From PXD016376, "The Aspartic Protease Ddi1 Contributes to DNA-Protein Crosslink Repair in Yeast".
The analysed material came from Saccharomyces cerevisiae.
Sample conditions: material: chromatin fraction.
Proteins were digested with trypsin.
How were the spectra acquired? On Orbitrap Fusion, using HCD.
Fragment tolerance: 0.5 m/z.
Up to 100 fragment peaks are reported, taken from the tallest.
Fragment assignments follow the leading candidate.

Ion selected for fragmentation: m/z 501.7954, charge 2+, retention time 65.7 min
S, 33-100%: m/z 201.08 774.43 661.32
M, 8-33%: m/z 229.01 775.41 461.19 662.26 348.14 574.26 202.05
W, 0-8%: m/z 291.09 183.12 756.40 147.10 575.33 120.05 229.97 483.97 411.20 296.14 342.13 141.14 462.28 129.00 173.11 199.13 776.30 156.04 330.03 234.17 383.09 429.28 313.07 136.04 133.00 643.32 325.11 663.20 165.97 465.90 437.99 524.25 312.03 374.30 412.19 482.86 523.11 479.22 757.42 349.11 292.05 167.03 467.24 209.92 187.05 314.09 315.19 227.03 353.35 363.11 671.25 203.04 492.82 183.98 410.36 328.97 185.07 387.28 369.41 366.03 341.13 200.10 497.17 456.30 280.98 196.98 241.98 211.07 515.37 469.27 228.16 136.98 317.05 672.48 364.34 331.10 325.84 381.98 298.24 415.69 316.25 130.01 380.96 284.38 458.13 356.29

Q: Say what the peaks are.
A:
147.10  y1
234.17  y2
291.09  y3
348.14  y4
461.19  y5
574.26  y6
661.32  y7
774.43  y8
229.01  b2
342.13  b3
429.28  b4
129.00  y1-H2O
330.03  y4-H2O
756.40  y8-H2O
411.20  b4-H2O
201.08  a2
462.28  y5 M+1
575.33  y6 M+1
662.26  y7 M+1
775.41  y8 M+1

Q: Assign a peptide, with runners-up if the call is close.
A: {"DILSLLGGSK": "very strong, 99%"}